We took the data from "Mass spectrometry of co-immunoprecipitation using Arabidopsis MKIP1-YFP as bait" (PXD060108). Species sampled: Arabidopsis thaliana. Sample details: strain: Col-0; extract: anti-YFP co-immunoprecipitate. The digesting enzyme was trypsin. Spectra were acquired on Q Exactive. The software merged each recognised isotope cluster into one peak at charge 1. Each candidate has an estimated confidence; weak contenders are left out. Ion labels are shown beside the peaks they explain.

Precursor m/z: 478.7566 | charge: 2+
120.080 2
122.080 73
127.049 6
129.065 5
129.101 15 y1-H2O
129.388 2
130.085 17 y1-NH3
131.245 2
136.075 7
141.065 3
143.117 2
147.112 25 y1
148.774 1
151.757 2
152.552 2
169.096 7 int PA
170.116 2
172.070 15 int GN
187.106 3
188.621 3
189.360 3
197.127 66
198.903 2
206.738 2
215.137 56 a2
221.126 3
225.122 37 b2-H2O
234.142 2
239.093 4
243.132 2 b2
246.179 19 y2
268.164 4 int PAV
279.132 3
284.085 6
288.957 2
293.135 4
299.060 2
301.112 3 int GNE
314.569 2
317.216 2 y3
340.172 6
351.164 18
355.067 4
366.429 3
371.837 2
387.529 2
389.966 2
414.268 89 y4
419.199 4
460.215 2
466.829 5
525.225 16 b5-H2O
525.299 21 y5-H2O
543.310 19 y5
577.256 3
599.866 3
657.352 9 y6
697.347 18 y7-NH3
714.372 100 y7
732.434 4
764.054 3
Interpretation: ELGNEPAVK
Match confidence: 0.99
Mods: none
Precursor mass error: +1.2 ppm
Backbone bonds with an ion: 7 of 8
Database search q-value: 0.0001
Measured neutral mass: 955.499 Da
Residues the ladder does not order: E1-L2